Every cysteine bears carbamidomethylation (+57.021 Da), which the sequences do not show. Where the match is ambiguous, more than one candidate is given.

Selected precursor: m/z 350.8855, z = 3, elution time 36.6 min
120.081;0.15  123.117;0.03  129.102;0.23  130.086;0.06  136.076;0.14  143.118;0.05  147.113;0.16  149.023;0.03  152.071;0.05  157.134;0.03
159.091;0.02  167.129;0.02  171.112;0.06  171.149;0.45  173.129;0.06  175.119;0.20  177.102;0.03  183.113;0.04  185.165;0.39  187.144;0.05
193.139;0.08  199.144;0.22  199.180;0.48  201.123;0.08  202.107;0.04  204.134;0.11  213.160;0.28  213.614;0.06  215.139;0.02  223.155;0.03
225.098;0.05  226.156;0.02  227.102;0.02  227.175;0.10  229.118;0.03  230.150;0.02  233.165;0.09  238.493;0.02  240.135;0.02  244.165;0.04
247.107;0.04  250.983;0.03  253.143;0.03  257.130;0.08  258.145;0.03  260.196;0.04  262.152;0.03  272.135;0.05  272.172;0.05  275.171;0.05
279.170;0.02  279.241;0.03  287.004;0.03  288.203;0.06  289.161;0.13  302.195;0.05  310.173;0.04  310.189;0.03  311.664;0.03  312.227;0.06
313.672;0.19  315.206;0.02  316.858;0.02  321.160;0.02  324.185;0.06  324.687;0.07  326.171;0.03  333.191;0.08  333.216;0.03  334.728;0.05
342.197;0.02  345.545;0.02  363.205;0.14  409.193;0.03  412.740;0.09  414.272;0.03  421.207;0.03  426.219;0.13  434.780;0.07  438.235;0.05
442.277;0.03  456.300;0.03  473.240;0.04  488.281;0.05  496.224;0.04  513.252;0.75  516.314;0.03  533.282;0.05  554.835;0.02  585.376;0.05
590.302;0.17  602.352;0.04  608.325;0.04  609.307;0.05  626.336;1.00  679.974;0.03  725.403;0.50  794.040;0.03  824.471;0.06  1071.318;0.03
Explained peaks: y1 +R 175.119, y2 +N 289.161, y3 +H 426.219, y3²⁺ 213.614, y4 +S 513.252, y4²⁺ 257.130, y5 +I 626.336, y5²⁺ 313.672, y6 +V 725.403, y6²⁺ 363.205, y7 +V 824.471, y7²⁺ 412.740, b2 +II 227.175, y2-NH3 272.135, y3-NH3 409.193, y4-NH3 496.224, y5-H2O 608.325, y5-NH3 609.307, a2 199.180, VV-CO internal 171.149, IS-CO internal 173.129, IS-H2O internal 183.113, IV-CO internal 185.165, VV internal 199.144, IS internal 201.123, IV internal 213.160, SH internal 225.098, IVV internal 312.227
Top candidate: IIVVISHNR
Match probability: 0.99
Modified residues: none; Error: +0.1 ppm; Bonds covered: 7 of 8; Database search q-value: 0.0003; Taxon: Candida albicans; Precursor neutral mass: 1049.635 Da; Residues whose order the peaks leave open: none

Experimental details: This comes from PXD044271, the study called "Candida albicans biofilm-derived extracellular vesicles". Organism of origin: Candida albicans. Sample details: strain: SC5314; material: biofilm-derived extracellular vesicles; medium: RPMI 1640 with HEPES; time: 48 h biofilm growth. Enzyme: trypsin. What were the spectra measured on? Q Exactive HF.